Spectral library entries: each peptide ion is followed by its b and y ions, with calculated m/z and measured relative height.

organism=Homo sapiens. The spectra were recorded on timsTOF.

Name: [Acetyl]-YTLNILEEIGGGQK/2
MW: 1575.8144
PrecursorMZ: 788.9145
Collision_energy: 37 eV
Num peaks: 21
307.129 35 b2
332.193 25 y3
389.214 25 y4
420.213 18 b3
446.236 56 y5
534.256 100 b4
559.320 54 y6
647.340 90 b5
688.362 63 y7
760.424 35 b6
817.405 76 y8
889.467 18 b7
930.489 78 y9
1018.509 22 b8
1043.573 15 y10
1131.593 30 b9
1157.616 31 y11
1188.615 25 b10
1245.636 21 b11
1270.700 17 y12
1371.748 12 y13

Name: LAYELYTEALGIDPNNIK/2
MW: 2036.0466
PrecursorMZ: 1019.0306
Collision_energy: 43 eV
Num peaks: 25
260.197 10 y2
348.192 16 b3
374.240 6 y3
477.234 32 b4
488.283 24 y4
585.336 100 y5
590.318 33 b5
700.362 57 y6
753.382 46 b6
813.446 16 y7
854.429 10 b7
870.468 93 y8
983.472 23 b8
983.552 27 y9
1054.509 21 b9
1054.589 23 y10
1167.593 14 b10
1183.632 29 y11
1224.615 13 b11
1284.679 17 y12
1337.699 7 b12
1447.743 10 y13
1452.726 8 b13
1560.827 11 y14
1689.869 12 y15

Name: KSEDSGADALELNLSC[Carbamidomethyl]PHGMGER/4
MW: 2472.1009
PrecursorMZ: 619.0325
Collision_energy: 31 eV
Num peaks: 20
431.183 54 b9++
472.197 65 y8++
515.713 27 y9++
549.245 32 y5
572.255 35 y10++
604.257 24 b6
629.277 100 y11++
675.294 18 b7
685.819 80 y12++
686.304 28 y6
750.340 15 y13++
783.357 30 y7
790.321 13 b8
861.358 44 b9
943.387 28 y8
974.443 39 b10
1030.419 80 y9
1085.481 33 b21++
1103.485 15 b11
1143.503 13 y10

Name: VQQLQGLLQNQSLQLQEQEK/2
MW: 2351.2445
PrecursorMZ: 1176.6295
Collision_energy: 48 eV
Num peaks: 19
356.193 30 b3
469.277 37 b4
533.257 100 y4
597.336 26 b5
661.315 51 y5
767.441 63 b7
774.399 70 y6
880.525 22 b8
902.458 40 y7
1008.584 62 b9
1015.542 44 y8
1102.574 16 y9
1122.627 22 b10
1250.685 55 b11
1344.675 23 y11
1450.801 41 b13
1472.734 36 y12
1578.860 26 b14
1585.818 36 y13

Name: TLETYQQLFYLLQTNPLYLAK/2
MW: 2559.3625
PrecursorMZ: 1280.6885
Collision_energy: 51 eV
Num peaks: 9
331.234 69 y3
445.229 52 b4
494.297 97 y4
919.525 64 y8
977.494 84 b8
1047.583 100 y9
1124.562 45 b9
1160.667 69 y10
1287.626 96 b10

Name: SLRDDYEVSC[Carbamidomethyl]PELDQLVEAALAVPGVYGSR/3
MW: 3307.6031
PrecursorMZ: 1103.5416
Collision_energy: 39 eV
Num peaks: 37
319.172 14 y3
417.727 9 y8++
482.236 13 y4
533.246 13 b9++
581.304 11 y5
638.326 19 y6
645.346 20 y13++
726.309 13 b12++
735.378 100 y7
750.342 4 b6
834.447 43 y8
879.384 7 b7
905.484 29 y9
960.936 12 b16++
978.453 5 b8
1010.470 19 b17++
1018.568 10 y10
1042.555 19 y20++
1065.485 13 b9
1074.991 10 b18++
1089.605 12 y11
1110.510 14 b19++
1122.570 19 y21++
1146.028 30 b20++
1160.642 11 y12
1166.086 11 y22++
1202.570 8 b21++
1215.620 8 y23++
1225.515 5 b10
1238.089 12 b22++
1280.142 16 y24++
1287.623 22 b23++
1289.685 9 y13
1336.150 11 b24++
1388.753 10 y14
1451.611 5 b12
1495.726 8 b27++

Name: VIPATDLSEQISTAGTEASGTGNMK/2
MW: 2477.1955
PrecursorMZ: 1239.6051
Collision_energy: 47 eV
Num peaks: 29
278.153 16 y2
381.250 30 b4
392.196 25 y3
449.218 68 y4
482.297 45 b5
550.265 40 y5
597.324 35 b6
607.287 51 y6
694.319 54 y7
710.408 56 b7
765.356 35 y8
797.440 36 b8
894.399 29 y9
926.483 43 b9
995.446 10 y10
1052.468 100 y11
1054.542 28 b10
1123.505 46 y12
1167.626 22 b11
1224.552 33 y13
1254.658 24 b12
1311.584 64 y14
1355.705 14 b13
1424.669 27 y15
1426.742 11 b14
1483.764 23 b15
1552.727 26 y16
1584.812 23 b16
1681.770 10 y17

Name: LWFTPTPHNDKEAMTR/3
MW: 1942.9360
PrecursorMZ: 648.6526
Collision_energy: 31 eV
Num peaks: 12
300.171 47 b2
447.239 38 b3
478.244 85 y4
548.287 31 b4
599.785 85 y10++
605.288 65 b10++
650.309 97 y11++
698.836 44 y12++
749.359 100 y13++
822.894 64 y14++
915.933 91 y15++
964.452 48 y8

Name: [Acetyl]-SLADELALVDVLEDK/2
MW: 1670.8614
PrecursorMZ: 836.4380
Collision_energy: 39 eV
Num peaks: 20
243.134 52 b2
314.171 100 b3
391.182 61 y3
429.198 61 b4
504.266 64 y4
558.241 97 b5
603.335 57 y5
671.325 88 b6
718.362 54 y6
742.362 79 b7
817.430 58 y7
855.446 52 b8
930.514 92 y8
954.514 28 b9
1001.551 40 y9
1114.635 62 y10
1168.610 25 b11
1243.678 38 y11
1358.705 40 y12
1429.742 32 y13

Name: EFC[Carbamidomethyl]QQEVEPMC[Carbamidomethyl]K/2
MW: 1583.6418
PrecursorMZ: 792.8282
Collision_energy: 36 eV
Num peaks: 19
277.118 6 b2
307.143 18 y2
437.149 8 b3
438.184 8 y3
535.237 100 y4
565.208 4 b4
664.279 62 y5
693.266 11 b5
763.348 23 y6
822.309 8 b6
892.390 27 y7
921.377 11 b7
1020.449 11 y8
1050.420 5 b8
1147.472 2 b9
1148.507 11 y9
1278.513 2 b10
1308.538 11 y10
1438.544 4 b11

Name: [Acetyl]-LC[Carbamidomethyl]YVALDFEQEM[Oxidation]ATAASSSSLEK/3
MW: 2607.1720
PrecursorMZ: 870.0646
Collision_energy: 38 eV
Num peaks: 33
276.155 23 y2
316.133 34 b2
389.239 23 y3
476.271 34 y4
479.196 100 b3
490.748 36 y10++
526.267 42 y11++
563.304 18 y5
578.264 89 b4
599.785 42 y12++
649.301 70 b5
650.336 21 y6
664.306 48 y13++
728.335 49 y14++
737.368 46 y7
762.385 52 b6
792.857 56 y15++
808.405 65 y8
866.391 42 y16++
877.412 19 b7
879.442 87 y9
923.904 26 y17++
980.446 27 y18++
980.490 53 y10
1015.965 68 y19++
1024.481 24 b8
1051.527 68 y11
1065.499 45 y20++
1147.031 54 y21++
1153.523 18 b9
1198.562 46 y12
1327.605 38 y13
1455.663 32 y14

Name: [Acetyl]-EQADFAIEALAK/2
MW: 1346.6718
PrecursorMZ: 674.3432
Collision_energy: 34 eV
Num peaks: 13
218.150 34 y2
300.119 30 b2
331.234 67 y3
371.156 29 b3
402.271 39 y4
486.183 59 b4
531.314 100 y5
633.251 55 b5
644.398 34 y6
715.435 92 y7
862.503 70 y8
977.530 59 y9
1048.567 91 y10